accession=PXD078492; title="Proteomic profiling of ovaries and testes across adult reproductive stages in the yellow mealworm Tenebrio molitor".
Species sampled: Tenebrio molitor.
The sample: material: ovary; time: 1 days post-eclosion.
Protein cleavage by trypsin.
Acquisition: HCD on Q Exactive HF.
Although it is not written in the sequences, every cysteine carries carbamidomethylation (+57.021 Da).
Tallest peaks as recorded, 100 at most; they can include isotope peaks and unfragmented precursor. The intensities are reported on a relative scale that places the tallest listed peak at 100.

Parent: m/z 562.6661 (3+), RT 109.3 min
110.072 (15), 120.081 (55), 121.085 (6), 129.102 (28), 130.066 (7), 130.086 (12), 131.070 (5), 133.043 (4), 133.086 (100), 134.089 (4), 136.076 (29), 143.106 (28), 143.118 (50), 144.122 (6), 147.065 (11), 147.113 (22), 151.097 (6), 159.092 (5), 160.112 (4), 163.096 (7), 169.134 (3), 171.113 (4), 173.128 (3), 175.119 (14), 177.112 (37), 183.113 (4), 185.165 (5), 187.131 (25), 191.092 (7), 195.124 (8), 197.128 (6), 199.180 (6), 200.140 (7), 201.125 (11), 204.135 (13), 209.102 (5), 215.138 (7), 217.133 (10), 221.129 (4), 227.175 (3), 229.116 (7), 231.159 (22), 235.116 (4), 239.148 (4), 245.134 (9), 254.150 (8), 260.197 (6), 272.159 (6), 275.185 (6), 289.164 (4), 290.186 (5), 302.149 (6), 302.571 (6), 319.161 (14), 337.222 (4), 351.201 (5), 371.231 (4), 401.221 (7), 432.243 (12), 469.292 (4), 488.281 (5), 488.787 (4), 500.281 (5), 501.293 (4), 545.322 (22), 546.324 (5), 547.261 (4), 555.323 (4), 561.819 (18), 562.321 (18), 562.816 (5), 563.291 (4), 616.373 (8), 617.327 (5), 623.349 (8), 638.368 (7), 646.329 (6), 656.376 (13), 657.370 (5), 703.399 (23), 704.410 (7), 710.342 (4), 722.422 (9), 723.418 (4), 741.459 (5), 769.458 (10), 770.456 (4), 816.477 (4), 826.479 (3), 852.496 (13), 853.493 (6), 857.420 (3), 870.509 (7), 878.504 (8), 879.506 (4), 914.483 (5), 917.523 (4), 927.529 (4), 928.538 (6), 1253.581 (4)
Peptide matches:
- LREGVTLTLSALIDGK: very strong, 99%
Calculated mass: 1684.9723 Da; Intensity explained: 23%; Source protein: Voltage-dependent anion-selective channel (GEV33_012899, A0A8J6H801); Residues: 374-389; Stretches of unproven order: L1-V5
Annotation: 147.113 [y1]; 204.135 [y2]; 319.161 [y3]; 432.243 [y4]; 545.322 [y5]; 616.373 [y6]; 703.399 [y7]; 816.477 [y8]; 917.523 [y9]; 555.323 [b5]; 656.376 [b6]; 769.458 [b7]; 870.509 [b8]; 129.102 [y1-H2O]; 130.086 [y1-NH3]; 638.368 [b6-H2O]; 852.496 [b8-H2O]; 741.459 [a7]; 546.324 [y5 13C]; 770.456 [b7 13C]; 853.493 [b8-H2O 13C]